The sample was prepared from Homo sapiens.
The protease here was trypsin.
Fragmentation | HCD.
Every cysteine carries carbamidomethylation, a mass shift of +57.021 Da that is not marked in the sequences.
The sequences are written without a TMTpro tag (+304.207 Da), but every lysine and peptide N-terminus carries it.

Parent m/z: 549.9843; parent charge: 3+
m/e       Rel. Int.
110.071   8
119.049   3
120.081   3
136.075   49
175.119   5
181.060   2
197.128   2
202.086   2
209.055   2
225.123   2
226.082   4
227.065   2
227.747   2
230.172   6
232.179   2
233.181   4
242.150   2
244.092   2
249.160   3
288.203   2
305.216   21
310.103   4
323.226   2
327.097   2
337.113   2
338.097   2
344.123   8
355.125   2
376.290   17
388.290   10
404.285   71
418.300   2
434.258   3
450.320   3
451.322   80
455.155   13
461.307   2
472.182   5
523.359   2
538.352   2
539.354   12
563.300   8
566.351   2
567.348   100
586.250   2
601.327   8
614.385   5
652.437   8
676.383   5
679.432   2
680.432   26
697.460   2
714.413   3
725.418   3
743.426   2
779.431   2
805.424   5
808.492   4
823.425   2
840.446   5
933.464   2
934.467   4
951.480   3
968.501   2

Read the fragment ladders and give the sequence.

Precursor at m/z 549.9843 and 3+, hence neutral mass 1646.931 Da.

y-ion series, C-terminus onward, starting at 19.018 (water plus a proton):
y1 451.322: +432.304 = K(+304.21)
y2 614.385: +163.063 = Y
y3 743.426: +129.041 = E
y4 840.446: +97.020 = N(-17.03)
y5 968.501: +128.055 = Q
Gap between the last y ion and the whole peptide (MH+): 679.44 = a gap (residues unknown)

We read the b series from the N-terminus, starting from a proton (1.007):
b1 404.285: +403.278 = V with the terminal +304.21
b2 567.348: +163.063 = Y
b3 680.432: +113.084 = L/I
b4 808.492: +128.060 = Q

The peptide that matches is VYLQN(-nh3)EYK, with a calculated mass of 1646.917 Da. The ladders do not distinguish L from I.

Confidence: 90%
Ion assignments: 567.348 (b2+); 451.322 (y1+); 404.285 (b1+); 136.075 (immonium Y); 680.432 (b3+); 305.216 (whole tag); 376.290 (a1+); 539.354 (a2+); 652.437 (a3+); 840.446 (y4+); 614.385 (y2+); 226.082 (int(QN(-nh3))); 808.492 (b4+); 725.418 (y3-H2O+); 951.480 (y5-NH3+); 355.125 (int(QN(-nh3)E)); 337.113 (int(QN(-nh3)E-H2O)); 743.426 (y3+); 242.150 (int(LQ)); 968.501 (y5+); 209.055 (int(N(-nh3)E-H2O)); 823.425 (y4-NH3+); 227.065 (int(N(-nh3)E))